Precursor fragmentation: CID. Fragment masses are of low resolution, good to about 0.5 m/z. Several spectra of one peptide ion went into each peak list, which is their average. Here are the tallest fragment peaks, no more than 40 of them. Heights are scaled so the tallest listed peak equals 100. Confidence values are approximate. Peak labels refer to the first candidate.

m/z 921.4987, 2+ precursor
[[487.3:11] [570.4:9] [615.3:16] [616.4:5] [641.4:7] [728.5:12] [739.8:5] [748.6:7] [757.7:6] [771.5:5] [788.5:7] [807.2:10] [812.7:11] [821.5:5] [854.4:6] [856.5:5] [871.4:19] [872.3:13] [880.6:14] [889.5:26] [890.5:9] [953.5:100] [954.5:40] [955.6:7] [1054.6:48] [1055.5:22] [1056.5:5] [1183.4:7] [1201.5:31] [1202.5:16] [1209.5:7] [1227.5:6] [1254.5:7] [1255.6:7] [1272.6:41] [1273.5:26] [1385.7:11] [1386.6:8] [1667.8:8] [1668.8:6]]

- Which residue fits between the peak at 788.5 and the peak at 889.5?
  A difference of 101.0 is observed; it matches threonine (T), residue mass 101.0.

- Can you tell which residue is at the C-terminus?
  Residue: arginine (R).

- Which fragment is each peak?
  y4 487.3; y5 +Q 615.3; y6 +L 728.5; y7 +Q 856.5; y8 +P 953.5; y9 +T 1054.6; y10 +M(+15.99) 1201.5; y11 +A 1272.6; y12 +L 1385.7; y14++ +QQ 821.5; b5 570.4; b6 +A 641.4; b7 +M(+15.99) 788.5; b8 +T 889.5; b11 +PQL 1227.5; b15 1667.8; y11-H2O 1254.5; b7-NH3 771.5; b8-H2O 871.4; b11-H2O 1209.5; y5 isotope 616.4; b8-H2O isotope 872.3; b8 isotope 890.5; y8 isotope 954.5; y9 isotope 1055.5; y10 isotope 1202.5; y11 isotope 1273.5; y12 isotope 1386.6; b15 isotope 1668.8

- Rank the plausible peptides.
  LSQQLAM(+15.99)TPQLQQAIR
Estimated confidence: high, 99%
Could also be: none in contention

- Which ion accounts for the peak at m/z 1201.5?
  Assignment for m/z 1201.5: y10, i.e. the last 10 residues (MTPQLQQAIR), charge 1+.

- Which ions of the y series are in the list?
  y4, y5, y6, y7, y8, y9, y10, y11, y12 and y14.

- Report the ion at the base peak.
  The ion y8 gives the peak at m/z 953.5; it corresponds to the last 8 residues (PQLQQAIR), charge 1+.